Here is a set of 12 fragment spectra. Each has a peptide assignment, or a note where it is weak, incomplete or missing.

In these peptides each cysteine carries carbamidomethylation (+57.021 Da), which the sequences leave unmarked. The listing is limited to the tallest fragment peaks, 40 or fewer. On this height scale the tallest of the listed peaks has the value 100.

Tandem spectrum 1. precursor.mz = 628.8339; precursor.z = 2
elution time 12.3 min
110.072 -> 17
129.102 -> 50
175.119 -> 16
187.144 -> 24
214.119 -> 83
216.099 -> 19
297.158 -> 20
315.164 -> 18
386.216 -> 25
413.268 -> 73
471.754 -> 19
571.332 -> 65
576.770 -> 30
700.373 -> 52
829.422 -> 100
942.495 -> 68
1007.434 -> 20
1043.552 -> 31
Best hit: VNTLEEGKGGPR
Reliability: very strong
Modified residues: none
Elemental formula: C52H89N17O19
Theoretical neutral mass: 1255.6521 Da
Error: +0.9 ppm
Share of listed intensity explained: 71%
Bonds covered: 7 of 11
Source protein: Neuronal pentraxin-1 (NPTX1, Q15818)
Order taken from the database: V1-N2, G7-K8, G9-P11
Fragment assignments:
175.12,y1
214.12,b2
216.10,internal NT
297.16,b3-18
315.16,b3
386.22,y4
471.75,y9^2
571.33,y6
700.37,y7
829.42,y8
942.50,y9
1043.55,y10

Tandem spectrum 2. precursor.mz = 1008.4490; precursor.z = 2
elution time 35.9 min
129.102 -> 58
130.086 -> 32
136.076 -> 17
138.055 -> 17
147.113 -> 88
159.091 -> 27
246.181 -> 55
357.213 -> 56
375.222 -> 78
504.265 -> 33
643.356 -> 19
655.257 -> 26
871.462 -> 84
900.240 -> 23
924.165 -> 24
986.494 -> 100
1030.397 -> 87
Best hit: none found

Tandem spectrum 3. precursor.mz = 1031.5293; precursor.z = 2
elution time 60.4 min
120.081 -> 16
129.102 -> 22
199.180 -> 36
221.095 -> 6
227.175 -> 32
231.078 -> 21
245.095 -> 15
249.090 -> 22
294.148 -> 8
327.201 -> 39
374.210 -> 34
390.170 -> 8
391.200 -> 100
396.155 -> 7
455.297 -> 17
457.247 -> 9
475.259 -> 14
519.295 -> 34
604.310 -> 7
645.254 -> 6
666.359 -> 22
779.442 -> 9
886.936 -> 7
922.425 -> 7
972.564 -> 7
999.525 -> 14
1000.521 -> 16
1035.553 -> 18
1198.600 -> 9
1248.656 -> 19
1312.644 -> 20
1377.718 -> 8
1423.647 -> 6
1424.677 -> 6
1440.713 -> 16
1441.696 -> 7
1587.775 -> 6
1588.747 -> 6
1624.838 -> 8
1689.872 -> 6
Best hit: LIM[+15.9949]TFQNYGQALFKPM[+15.9949]K
Reliability: very strong
Modified residues: oxidation on M3 and oxidation on M16
Elemental formula: C95H148N22O25S2
Theoretical neutral mass: 2061.0427 Da
Error: +0.6 ppm
Share of listed intensity explained: 80%
Bonds covered: 10 of 16
Source protein: Extracellular serine/threonine protein kinase FAM20C (FAM20C, Q8IXL6)
Order taken from the database: Q6-Y8, G9-A11, M16-K17
Fragment assignments:
120.08,imm F
129.10,y1-18
199.18,a2
221.10,internal M[+15.9949]T-28
227.18,b2
231.08,internal M[+15.9949]T-18
245.10,internal PM[+15.9949]
249.09,internal M[+15.9949]T
294.15,y2
327.20,y3-64
374.21,b3
391.20,y3
396.16,internal M[+15.9949]TF
455.30,y4-64
457.25,b4-18
475.26,b4
519.30,y4
604.31,b5-18
666.36,y5
779.44,y6
999.53,parent-64^2
1035.55,y9
1440.71,y12
1587.78,y13
1624.84,y14-64

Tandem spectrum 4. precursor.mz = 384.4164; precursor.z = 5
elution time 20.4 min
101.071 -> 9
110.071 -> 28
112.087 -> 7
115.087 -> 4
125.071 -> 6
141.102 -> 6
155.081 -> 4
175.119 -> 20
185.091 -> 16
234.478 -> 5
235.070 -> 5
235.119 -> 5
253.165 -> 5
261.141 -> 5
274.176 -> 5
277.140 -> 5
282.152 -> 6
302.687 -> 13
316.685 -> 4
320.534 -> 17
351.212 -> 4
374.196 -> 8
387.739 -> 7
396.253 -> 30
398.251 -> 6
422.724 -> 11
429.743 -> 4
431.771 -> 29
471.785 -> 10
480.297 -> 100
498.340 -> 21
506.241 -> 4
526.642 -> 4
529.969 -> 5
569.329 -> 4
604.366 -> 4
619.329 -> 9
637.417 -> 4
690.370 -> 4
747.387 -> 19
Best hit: DPGALRPHDPAHRPLLR
Reliability: very strong
Modified residues: none
Elemental formula: C84H136N30O22
Theoretical neutral mass: 1917.0445 Da
Error: +0.6 ppm
Share of listed intensity explained: 71%
Bonds covered: 8 of 16
Source protein: Extracellular serine/threonine protein kinase FAM20C (FAM20C, Q8IXL6)
Order taken from the database: D1-P2, G3-A4, L5-H8, H12-R13, P14-L16
Fragment assignments:
110.07,imm H
112.09,imm R-17
155.08,internal PG
175.12,y1
185.09,a2
235.12,internal PH
282.15,b8^3
320.53,y8^3
387.74,y6-17^2
396.25,y6^2
398.25,internal GALR
422.72,b8^2
431.77,y7^2
471.79,y8-17^2
480.30,y8^2
498.34,y4
526.64,y13^3
569.33,y15^3
637.42,y5-17

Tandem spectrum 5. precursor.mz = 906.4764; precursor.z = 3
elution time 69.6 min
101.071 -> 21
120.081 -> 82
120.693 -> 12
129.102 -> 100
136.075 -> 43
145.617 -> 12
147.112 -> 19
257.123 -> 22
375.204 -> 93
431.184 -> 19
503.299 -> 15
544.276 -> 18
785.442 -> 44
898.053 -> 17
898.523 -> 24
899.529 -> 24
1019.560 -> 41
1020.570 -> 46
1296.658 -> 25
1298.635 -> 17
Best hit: SGGTQLKLIM[+15.9949]TFQNYGQALFKPMK
Reliability: strong
Modified residues: oxidation on M10
Elemental formula: C123H197N31O34S2
Theoretical neutral mass: 2716.4081 Da
Error: -0.3 ppm
Share of listed intensity explained: 92%
Bonds covered: 9 of 23
Source protein: Extracellular serine/threonine protein kinase FAM20C (FAM20C, Q8IXL6)
Order taken from the database: S1-Q5, K7-L8, M10-Q13, N14-Y15, G16-F20, P22-M23
Fragment assignments:
101.07,imm Q
120.08,imm F
129.10,y1-18
136.08,imm Y
147.11,y1
257.12,internal GQA
375.20,y3
431.18,b5
503.30,y4
544.28,b6
785.44,b8
898.52,b9
899.53,b9+i
1019.56,y9
1020.57,y9+i
1296.66,y11

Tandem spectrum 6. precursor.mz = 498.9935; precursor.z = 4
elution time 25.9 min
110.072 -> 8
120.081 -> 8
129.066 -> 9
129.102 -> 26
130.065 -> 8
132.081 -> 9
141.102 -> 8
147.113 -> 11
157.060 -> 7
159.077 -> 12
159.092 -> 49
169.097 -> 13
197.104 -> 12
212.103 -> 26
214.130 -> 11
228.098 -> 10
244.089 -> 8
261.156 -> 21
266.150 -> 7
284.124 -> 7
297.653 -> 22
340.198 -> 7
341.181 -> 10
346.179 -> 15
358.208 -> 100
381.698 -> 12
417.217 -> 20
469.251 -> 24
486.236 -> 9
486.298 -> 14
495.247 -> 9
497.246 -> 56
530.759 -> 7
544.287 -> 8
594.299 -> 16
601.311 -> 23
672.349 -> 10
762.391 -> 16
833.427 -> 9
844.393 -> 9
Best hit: GRPGEPPAASSAAGDAGWPNK
Reliability: very strong
Modified residues: none
Elemental formula: C85H129N27O29
Theoretical neutral mass: 1991.9450 Da
Error: -0.0 ppm
Share of listed intensity explained: 88%
Bonds covered: 13 of 20
Source protein: Extracellular serine/threonine protein kinase FAM20C (FAM20C, Q8IXL6)
Order taken from the database: G1-R2, P3-E5, S10-A13, G14-D15
Fragment assignments:
129.07,internal AG
129.10,y1-18
141.10,internal PA-28
147.11,y1
159.08,internal AS
159.09,imm W
169.10,internal PA
197.10,b2-17
212.10,internal PN
214.13,b2
261.16,y2
266.15,internal PPA
284.12,internal PGE
297.65,b6^2
340.20,y3-18
341.18,y3-17
346.18,b7^2
358.21,y3
381.70,b8^2
417.22,b9^2
469.25,a5
495.25,b11-18^2
497.25,b5
530.76,b12-18^2
544.29,y4
594.30,b6
601.31,y5
672.35,y6
762.39,b8
833.43,b9
844.39,y8

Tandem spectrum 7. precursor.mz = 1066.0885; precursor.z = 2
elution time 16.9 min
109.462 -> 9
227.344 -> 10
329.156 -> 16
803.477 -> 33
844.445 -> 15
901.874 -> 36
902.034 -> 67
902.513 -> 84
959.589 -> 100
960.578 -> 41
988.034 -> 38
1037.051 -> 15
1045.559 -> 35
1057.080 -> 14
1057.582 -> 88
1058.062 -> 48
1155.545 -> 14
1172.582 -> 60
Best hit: GRDPGALRPHDPAHRPLLR
Reliability: weak
Fragment assignments:
329.16,b3
902.03,y16^2
902.51,b9-18
959.59,y8
1057.08,parent-18^2
1057.58,b10
1155.55,b11-17
1172.58,b11

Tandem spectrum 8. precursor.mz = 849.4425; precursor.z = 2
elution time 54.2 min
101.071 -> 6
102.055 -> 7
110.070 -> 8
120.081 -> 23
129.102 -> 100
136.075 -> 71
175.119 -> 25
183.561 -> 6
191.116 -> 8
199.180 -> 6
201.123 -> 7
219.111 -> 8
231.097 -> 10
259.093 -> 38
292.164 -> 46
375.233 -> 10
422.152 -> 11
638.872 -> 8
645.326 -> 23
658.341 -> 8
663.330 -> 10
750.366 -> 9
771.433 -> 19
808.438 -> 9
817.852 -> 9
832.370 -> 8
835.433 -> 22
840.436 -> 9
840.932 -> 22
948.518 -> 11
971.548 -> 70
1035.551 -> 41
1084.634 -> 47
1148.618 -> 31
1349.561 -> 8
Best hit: EEYKLSLLM[+15.9949]AESLR
Reliability: very strong
Modified residues: oxidation on M9
Elemental formula: C74H124N18O25S
Theoretical neutral mass: 1696.8706 Da
Error: -0.1 ppm
Share of listed intensity explained: 73%
Bonds covered: 8 of 13
Source protein: Extracellular serine/threonine protein kinase FAM20C (FAM20C, Q8IXL6)
Order taken from the database: L8-E11, S12-L13
Fragment assignments:
102.06,a1
136.08,imm Y
175.12,y1
201.12,internal LS
231.10,a2
259.09,b2
292.16,internal YK
375.23,y3
422.15,b3
638.87,y11^2
645.33,b5-18
663.33,b5
750.37,b6
771.43,y7-64
835.43,y7
840.44,parent-18^2
840.93,parent-17^2
948.52,y8
971.55,y9-64
1035.55,y9
1084.63,y10-64
1148.62,y10

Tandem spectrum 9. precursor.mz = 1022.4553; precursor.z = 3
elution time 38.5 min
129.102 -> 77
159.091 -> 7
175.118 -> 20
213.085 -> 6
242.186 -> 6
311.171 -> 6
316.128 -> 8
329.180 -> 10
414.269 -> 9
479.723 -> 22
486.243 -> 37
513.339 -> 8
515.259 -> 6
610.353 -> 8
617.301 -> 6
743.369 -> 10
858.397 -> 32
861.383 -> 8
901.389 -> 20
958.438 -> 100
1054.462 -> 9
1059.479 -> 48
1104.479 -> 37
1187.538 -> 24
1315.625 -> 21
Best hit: KAEWEVDPDYCEEVKQTPPYDSSHR
Reliability: strong
Modified residues: only the fixed ones
Elemental formula: C133H193N35O47S
Theoretical neutral mass: 3064.3509 Da
Error: -2.2 ppm
Share of listed intensity explained: 76%
Bonds covered: 11 of 24
Source protein: Extracellular serine/threonine protein kinase FAM20C (FAM20C, Q8IXL6)
Order taken from the database: K1-E3, E5-V6, P8-V14, P19-D21, S22-H24
Fragment assignments:
159.09,imm W
175.12,y1
213.09,internal DP
311.17,b3-18
316.13,internal EW
329.18,b3
479.72,y8^2
486.24,y4
515.26,b4
743.37,b6
858.40,b7
861.38,y7
958.44,y8
1054.46,b17^2
1059.48,y9
1104.48,y18^2
1187.54,y10
1315.63,y11

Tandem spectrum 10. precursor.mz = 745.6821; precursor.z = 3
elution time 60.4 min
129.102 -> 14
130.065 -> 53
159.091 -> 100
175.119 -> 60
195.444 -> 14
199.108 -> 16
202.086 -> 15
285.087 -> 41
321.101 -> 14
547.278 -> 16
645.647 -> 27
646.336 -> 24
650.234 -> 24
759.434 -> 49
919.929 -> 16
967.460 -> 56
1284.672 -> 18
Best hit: no peptide assigned

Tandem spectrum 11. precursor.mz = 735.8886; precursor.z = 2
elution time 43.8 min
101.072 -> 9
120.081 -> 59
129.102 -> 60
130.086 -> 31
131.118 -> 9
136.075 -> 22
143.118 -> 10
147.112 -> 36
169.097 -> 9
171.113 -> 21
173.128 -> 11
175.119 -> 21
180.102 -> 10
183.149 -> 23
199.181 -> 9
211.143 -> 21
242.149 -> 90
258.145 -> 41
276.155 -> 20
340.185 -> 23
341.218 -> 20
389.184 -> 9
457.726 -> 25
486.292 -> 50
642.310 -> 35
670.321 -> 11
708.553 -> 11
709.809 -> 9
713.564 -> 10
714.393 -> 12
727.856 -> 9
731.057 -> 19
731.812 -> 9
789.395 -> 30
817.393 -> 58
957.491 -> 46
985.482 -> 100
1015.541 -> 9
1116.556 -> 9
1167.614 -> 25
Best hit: unassigned

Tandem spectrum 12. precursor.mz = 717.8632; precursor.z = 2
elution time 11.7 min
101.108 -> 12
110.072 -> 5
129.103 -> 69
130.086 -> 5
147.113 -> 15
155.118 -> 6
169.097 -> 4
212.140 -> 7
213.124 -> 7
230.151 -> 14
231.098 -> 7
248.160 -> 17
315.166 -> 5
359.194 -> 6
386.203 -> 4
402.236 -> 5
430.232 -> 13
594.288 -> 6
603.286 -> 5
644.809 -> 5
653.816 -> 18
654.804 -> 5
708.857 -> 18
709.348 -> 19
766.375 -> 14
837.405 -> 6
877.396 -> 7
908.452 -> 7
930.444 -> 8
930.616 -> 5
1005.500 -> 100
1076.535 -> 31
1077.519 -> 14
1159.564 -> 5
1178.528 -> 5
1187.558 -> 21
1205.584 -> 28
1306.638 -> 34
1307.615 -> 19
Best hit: unidentified

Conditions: Organism: Homo sapiens. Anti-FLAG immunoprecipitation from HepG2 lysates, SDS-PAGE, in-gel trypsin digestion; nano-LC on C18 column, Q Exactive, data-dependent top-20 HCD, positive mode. Sample details: strain: HepG2; material: cells; genotype: FLAG-tagged Fam20C overexpression; extract: anti-FLAG immunoprecipitation, in-gel digest. The proteins were cleaved with trypsin. Spectra were acquired by HCD fragmentation; the instrument was Q Exactive.